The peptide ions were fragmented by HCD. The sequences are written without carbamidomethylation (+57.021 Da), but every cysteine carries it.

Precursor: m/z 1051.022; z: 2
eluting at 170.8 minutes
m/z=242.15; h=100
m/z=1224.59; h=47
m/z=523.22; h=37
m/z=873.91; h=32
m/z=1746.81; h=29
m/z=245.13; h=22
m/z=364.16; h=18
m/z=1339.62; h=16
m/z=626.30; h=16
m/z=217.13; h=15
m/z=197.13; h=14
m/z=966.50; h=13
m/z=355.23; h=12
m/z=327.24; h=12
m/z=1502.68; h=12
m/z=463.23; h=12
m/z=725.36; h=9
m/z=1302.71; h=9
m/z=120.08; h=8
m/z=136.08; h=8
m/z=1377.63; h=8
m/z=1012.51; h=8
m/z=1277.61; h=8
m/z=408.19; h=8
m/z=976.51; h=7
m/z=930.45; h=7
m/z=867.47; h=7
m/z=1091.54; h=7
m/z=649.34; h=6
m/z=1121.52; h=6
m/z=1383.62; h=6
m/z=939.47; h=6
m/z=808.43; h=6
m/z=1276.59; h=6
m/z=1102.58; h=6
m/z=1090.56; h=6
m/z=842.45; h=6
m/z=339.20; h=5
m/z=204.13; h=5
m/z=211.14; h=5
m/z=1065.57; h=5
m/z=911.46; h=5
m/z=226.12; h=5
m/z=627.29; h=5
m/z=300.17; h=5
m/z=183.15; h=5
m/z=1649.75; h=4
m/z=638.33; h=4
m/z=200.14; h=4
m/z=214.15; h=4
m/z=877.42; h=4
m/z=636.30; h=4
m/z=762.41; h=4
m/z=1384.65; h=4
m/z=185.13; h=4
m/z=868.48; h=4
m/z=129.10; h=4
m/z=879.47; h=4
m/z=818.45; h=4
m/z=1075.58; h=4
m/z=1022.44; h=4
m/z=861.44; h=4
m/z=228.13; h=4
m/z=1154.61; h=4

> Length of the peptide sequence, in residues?
Number of residues: 19.

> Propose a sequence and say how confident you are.
GALLPFYDPDTSVVYVCGK
Match confidence: firm
Close rivals: nothing close

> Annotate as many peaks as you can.
mz,ion
120.08,immonium F
129.10,y1-H2O
136.08,immonium Y
183.15,int. LP-CO
185.13,int. AL
204.13,y2
211.14,int. LP
214.15,a3
217.13,int. PF-CO
242.15,b3
245.13,int. PF
327.24,a4
355.23,b4
364.16,y3
408.19,int. PFY
463.23,y4
523.22,int. PFYD
626.30,y5
725.36,y6
873.91,y15++
911.46,y8
930.45,y16++
1012.51,y9
1224.59,y11
1277.61,b12
1339.62,y12
1502.68,y13
1649.75,y14
1746.81,y15

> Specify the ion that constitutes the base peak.
The peak at m/z 242.15 belongs to b3, i.e. the first 3 residues (GAL), charge 1+.

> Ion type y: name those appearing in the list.
y2, y3, y4, y5, y6, y8, y9, y11, y12, y13, y14, y15 and y16.

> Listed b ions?
b3, b4 and b12.